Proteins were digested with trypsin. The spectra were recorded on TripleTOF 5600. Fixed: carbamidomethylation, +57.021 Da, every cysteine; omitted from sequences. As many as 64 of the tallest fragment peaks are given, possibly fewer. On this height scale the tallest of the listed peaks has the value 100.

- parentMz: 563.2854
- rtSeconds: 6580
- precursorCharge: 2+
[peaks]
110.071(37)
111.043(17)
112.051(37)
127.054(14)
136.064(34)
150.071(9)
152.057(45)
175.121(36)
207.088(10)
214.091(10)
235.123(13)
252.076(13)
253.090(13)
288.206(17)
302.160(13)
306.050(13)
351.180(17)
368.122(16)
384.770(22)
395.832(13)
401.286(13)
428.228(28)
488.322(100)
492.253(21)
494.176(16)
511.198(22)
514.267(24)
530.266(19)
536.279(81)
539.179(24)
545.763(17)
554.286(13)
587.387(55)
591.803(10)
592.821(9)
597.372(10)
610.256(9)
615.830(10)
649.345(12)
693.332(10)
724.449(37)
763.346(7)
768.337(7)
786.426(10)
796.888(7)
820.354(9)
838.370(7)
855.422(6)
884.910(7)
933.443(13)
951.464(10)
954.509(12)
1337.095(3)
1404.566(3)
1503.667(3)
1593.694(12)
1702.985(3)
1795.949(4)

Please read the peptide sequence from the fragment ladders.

With m/z 563.2854 and charge 2+, the precursor has a neutral mass of 1124.556 Da.

y ions, from the C-terminus, starting at water plus a proton (19.018):
y1 175.121: +156.103 = R
y2 288.206: +113.085 = L/I
y3 401.286: +113.080 = L/I
y4 488.322: +87.036 = S
y5 587.387: +99.065 = V
y6 724.449: +137.062 = H
y8 954.509: +230.060 = a gap consistent with D + D
From the last y ion to the whole peptide (MH+): 171.05 = maybe G + N; order not shown

b ions, from the N-terminus, starting at a proton (1.007):
b? 539.179: +538.172 = a gap, not read here
b? 838.370: +299.191 = a gap, not read here
b? 951.464: +113.094 = L/I
From the final b ion to the whole peptide (MH+ minus water): 156.09 = R

Reading, N- to C-terminus: {171.05}{230.060}HVSLLR (unresolved stretches are given as masses). Leu and Ile weigh the same, so both are written L.

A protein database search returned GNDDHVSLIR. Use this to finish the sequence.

171.05 Da is GN, whose residues add up to 171.064.
230.060 Da is DD, whose residues add up to 230.054.
Total: 1124.557 Da calculated, 1124.556 Da from the precursor.

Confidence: 0.99
Fragment assignments: 175.121 = y1, 288.206 = y2, 401.286 = y3, 488.322 = y4, 587.387 = y5, 724.449 = y6, 954.509 = y8, 539.179 = b5, 838.370 = b8, 951.464 = b9, 820.354 = b8-H2O, 933.443 = b9-H2O, 554.286 = parent-H2O(2+), 368.122 = int(DDH), 110.071 = H immonium